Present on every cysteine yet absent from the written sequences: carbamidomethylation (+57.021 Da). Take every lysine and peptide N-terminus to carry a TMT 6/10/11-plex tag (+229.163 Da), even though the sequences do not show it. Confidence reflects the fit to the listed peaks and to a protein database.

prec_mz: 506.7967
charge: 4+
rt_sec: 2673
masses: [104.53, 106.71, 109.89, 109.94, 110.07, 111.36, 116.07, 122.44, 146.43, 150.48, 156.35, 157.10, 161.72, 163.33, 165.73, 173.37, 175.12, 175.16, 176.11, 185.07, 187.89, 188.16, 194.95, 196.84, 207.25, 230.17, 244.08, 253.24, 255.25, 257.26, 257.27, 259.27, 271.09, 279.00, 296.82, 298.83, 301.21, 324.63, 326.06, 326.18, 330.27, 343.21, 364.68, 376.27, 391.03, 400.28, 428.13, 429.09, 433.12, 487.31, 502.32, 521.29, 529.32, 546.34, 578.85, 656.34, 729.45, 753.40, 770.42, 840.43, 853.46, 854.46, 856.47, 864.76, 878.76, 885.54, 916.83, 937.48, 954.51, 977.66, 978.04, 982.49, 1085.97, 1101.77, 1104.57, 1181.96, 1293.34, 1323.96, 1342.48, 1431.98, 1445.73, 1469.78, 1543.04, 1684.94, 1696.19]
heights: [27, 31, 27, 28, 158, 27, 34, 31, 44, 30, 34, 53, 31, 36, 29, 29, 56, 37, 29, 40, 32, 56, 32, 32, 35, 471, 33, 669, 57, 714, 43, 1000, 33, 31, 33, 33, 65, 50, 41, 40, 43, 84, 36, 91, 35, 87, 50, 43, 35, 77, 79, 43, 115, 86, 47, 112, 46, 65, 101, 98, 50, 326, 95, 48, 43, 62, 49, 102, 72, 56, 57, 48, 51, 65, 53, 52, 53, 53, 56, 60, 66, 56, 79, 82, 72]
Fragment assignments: 175.12 (y1), 230.17 (tag ion), 301.21 (b1), 326.18 (y3-NH3), 343.21 (y3), 400.28 (b2), 529.32 (b3), 656.34 (y6-NH3), 753.40 (y7-NH3), 770.42 (y7), 840.43 (y8-NH3), 937.48 (y9-NH3), 954.51 (y9)
Proposed peptide: AVEKPSPSPSSRPAR
Confidence: 90%
Close rivals: none in contention
Modified residues: only the fixed ones; Elemental formula: C82[13C]8H152N24[15N]2O26; Precursor mass error: -0.2 ppm; Explained intensity: 20%; Backbone bonds with an ion: 7 of 14; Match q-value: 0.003; Protein: Endonuclease/exonuclease/phosphatase domain-containing protein (MGAL_10B017030, A0A8B6C964); Taxon: Mytilus galloprovincialis

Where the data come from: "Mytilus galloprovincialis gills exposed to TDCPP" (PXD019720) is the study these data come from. The sample material stems from Mytilus galloprovincialis. Sample conditions: run type: fraction series; material: gills; mixed conditions: control, solvent control (acetone) and TDCPP 10 µg/L at 7 and 28 days; extract: high pH reversed-phase peptide fraction; fraction: fraction 7. Cleavage enzyme: trypsin. These spectra were measured on LTQ Orbitrap Elite.